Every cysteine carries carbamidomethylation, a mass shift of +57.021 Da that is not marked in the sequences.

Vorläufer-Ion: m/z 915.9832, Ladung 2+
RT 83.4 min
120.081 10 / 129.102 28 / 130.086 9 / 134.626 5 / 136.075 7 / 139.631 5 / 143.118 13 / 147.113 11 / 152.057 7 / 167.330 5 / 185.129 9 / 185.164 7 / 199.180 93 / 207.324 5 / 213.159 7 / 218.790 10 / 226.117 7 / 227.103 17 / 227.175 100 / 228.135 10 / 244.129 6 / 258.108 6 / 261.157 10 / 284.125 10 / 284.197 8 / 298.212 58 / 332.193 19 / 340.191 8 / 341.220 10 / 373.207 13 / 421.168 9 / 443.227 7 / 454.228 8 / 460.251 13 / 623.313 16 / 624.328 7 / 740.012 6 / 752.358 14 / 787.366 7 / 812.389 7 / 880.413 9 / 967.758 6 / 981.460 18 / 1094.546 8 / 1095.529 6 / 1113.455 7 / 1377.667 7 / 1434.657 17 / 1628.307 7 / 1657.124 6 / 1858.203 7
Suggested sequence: IIAVGGPELTQEYQANK
Est. probability: 0.99
Next best: none
Modified residues: none; Calculated monoisotopic mass: 1829.9523 Da; Matched intensity: 71%; Cleavages seen: 12 of 16; Source protein: Probable amidohydrolase (PMI1259, B4F2U7); Protein positions: 56-72; Species: Proteus mirabilis; Order not fixed by the main ion series: V4-G5, G6-E8
Marked peaks:
120.081 10 "unknown" / 129.102 28 "y1-H2O" / 130.086 9 "y1-NH3" / 134.626 5 "unknown" / 136.075 7 "Y immonium" / 139.631 5 "unknown" / 143.118 13 "unknown" / 147.113 11 "y1" / 152.057 7 "unknown" / 167.330 5 "unknown" / 185.129 9 "internal IA" / 185.164 7 "unknown" / 199.180 93 "a2" / 207.324 5 "unknown" / 213.159 7 "unknown" / 218.790 10 "unknown" / 226.117 7 "unknown" / 227.103 17 "internal PE" / 227.175 100 "b2" / 228.135 10 "internal AVG" / 244.129 6 "y2-NH3" / 258.108 6 "internal QE" / 261.157 10 "y2" / 284.125 10 "internal GPE" / 284.197 8 "internal IAV" / 298.212 58 "b3" / 332.193 19 "y3" / 340.191 8 "unknown" / 341.220 10 "internal IAVG" / 373.207 13 "unknown" / 421.168 9 "unknown" / 443.227 7 "y4-NH3" / 454.228 8 "unknown" / 460.251 13 "y4" / 623.313 16 "y5" / 624.328 7 "unknown" / 740.012 6 "unknown" / 752.358 14 "y6" / 787.366 7 "unknown" / 812.389 7 "unknown" / 880.413 9 "y7" / 967.758 6 "unknown" / 981.460 18 "y8" / 1094.546 8 "y9" / 1095.529 6 "unknown" / 1113.455 7 "unknown" / 1377.667 7 "y12" / 1434.657 17 "unknown" / 1628.307 7 "unknown" / 1657.124 6 "unknown" / 1858.203 7 "unknown"

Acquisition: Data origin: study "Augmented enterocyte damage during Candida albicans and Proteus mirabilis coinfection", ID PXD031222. Species listed for the study: Candida albicans and Proteus mirabilis HI4320. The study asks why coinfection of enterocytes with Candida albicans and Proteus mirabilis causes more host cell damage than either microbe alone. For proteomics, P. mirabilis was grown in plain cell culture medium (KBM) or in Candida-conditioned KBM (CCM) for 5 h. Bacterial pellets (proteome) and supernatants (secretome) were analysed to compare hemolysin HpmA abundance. Conditions of this sample: strain: HI4320; medium: KBM cell culture medium; treatment: none (unconditioned medium); time: 5 h. The sample was digested using trypsin. For these measurements the instrument was Q Exactive HF.